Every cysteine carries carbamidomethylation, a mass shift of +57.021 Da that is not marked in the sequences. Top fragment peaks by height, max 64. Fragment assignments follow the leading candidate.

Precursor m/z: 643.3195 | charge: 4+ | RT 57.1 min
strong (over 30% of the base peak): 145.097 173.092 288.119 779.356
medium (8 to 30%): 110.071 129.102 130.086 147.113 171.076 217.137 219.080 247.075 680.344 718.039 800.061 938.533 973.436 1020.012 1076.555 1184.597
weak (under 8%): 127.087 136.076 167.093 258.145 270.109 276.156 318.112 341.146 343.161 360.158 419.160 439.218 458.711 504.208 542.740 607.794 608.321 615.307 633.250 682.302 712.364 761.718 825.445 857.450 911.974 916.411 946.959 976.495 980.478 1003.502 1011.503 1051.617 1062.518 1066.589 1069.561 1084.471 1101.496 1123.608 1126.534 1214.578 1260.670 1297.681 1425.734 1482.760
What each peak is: {"y1 +K": 147.113, "y2 +E": 276.156, "y3 +Y": 439.218, "y5 +NE": 682.302, "y6 +P": 779.356, "y7 +H": 916.411, "y7++": 458.711, "y8 +G": 973.436, "y9 +Q": 1101.496, "y10 +I": 1214.578, "y10++": 607.794, "y15++": 911.974, "y15+++": 608.321, "y16++ +E": 976.495, "y17++ +S": 1020.012, "y17+++": 680.344, "y18++ +I": 1076.555, "y18+++": 718.039, "y19+++ +M": 761.718, "y20+++ +D": 800.061, "b2 +TA": 173.092, "b3 +D": 288.119, "b4 +M": 419.160, "y1-H2O": 129.102, "y1-NH3": 130.086, "y2-H2O": 258.145, "y9-NH3": 1084.471, "y9-NH3++": 542.740, "y17-NH3++": 1011.503, "b3-H2O": 270.109, "a2": 145.097, "internal-DM-CO": 219.080, "internal-DM": 247.075, "internal-ADM": 318.112, "internal-PNE": 341.146, "internal-DMI": 360.158, "internal-PNEY": 504.208, "internal-PNEYE": 633.250, "Imm-H": 110.071, "Imm-Y": 136.076}
Putative IDs:
1. TADMISEIREPIIQGHPNEYEK	99%
Modified residues: none | Elemental formula: C111H176N30O38S | Calculated monoisotopic mass: 2569.2483 Da | Explained intensity: 82% | Backbone bonds with an ion: 15 of 21 | Protein: 4-hydroxy-tetrahydrodipicolinate reductase (dapB, A0A857DHI2) | Protein positions: 171-192 | Neutral mass: 2569.249 Da | Order not fixed by the main ion series: T1-A2, I8-I12, N18-E19

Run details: Organism(s): Dehalobacter restrictus. Digestion protease: trypsin. Setup: Orbitrap Exploris 480, HCD.